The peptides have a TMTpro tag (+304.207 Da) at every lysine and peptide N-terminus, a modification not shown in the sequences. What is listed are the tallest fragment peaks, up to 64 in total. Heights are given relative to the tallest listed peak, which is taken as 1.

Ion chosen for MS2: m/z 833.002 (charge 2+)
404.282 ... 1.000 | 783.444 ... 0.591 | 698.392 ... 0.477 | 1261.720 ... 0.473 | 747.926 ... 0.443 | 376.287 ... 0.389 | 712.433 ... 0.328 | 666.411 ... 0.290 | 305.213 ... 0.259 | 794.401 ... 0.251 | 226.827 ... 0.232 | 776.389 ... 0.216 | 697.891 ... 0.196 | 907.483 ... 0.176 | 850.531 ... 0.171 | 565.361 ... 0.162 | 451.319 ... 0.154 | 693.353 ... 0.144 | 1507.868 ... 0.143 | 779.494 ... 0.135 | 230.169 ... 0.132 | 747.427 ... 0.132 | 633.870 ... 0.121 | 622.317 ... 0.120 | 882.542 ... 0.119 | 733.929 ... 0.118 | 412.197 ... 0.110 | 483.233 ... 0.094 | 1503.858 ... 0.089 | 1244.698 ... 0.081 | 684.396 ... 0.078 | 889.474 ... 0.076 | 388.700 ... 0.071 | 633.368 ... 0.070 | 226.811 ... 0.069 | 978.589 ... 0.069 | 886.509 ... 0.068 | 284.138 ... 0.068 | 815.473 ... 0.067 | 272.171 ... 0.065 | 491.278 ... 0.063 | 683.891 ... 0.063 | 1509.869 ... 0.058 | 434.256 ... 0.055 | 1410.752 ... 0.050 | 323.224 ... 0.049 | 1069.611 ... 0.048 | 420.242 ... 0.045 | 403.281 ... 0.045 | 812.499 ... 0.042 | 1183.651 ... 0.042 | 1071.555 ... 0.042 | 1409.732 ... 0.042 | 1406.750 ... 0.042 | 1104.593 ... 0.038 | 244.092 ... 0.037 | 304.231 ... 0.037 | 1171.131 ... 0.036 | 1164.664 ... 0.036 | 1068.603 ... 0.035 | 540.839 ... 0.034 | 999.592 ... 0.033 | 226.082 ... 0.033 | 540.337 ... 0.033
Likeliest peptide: VPWQALTNK
Confidence: confident, 99%
PTMs: only the fixed ones; Chemical formula: C65[13C]14H127N15[15N]4O19; Matched intensity: 40%; Bonds covered: 8 of 8; Measured neutral mass: 1663.989 Da; Order not fixed by the main ion series: none
Assignments: {"y1": 451.32, "y2": 565.36, "y3": 666.41, "y4": 779.49, "y5": 850.53, "y6": 978.59, "y7": 1164.66, "y8": 1261.72, "b1": 404.28, "b4": 815.47, "b5": 886.51, "b6": 999.59, "y8-NH3": 1244.70, "a1": 376.29, "internal PWQ": 412.20, "internal PWQA": 483.23, "cleaved tag": 305.21}

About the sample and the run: Protein cleavage by trypsin. Note that the instrument was Orbitrap Fusion Lumos.